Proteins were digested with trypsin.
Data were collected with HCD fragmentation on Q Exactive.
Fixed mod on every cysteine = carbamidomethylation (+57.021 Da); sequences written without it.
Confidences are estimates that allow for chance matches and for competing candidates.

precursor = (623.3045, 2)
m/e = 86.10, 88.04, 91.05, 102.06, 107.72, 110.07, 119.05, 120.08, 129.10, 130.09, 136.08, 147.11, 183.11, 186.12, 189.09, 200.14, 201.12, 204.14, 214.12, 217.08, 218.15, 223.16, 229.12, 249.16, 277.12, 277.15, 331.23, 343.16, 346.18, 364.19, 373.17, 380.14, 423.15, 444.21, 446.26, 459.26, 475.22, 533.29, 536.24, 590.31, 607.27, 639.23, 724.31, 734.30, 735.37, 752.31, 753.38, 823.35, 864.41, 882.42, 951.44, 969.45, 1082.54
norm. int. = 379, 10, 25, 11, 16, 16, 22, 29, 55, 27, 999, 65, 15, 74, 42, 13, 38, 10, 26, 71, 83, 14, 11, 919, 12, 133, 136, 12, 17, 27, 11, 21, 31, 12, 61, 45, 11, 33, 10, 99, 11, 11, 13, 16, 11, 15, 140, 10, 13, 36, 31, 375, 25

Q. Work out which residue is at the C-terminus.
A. It is lysine (K).

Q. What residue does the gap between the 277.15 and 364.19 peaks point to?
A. The match is serine (S): gap 87.04, residue mass 87.03.

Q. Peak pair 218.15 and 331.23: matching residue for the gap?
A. They sit 113.08 apart, and that matches leucine or isoleucine (L/I) (residue mass 113.08).

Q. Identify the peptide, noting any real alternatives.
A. YISEYGSDLAK [99%]

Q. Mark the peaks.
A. 86.10: imm(L/I) | 88.04: imm(D) | 102.06: imm(E) | 129.10: y1-H2O | 130.09: y1-NH3 | 136.08: imm(Y) | 147.11: y1 | 189.09: internal SE-CO | 200.14: y2-H2O | 201.12: y2-NH3 | 217.08: internal SE | 218.15: y2 | 229.12: internal DL | 249.16: a2 | 277.15: b2 | 331.23: y3 | 346.18: b3-H2O | 364.19: b3 | 373.17: internal GSDL | 380.14: internal SEY | 423.15: internal YGSD | 446.26: y4 | 475.22: b4-H2O | 533.29: y5 | 590.31: y6 | 735.37: y7-H2O | 753.38: y7 | 864.41: y8-H2O | 882.42: y8 | 951.44: y9-H2O | 969.45: y9 | 1082.54: y10

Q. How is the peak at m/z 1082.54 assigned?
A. You are looking at y10 at m/z 1082.54, which corresponds to the last 10 residues (ISEYGSDLAK), charge 1+.

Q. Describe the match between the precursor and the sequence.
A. Calculation gives m/z 623.3035, hence an error of +1.6 ppm.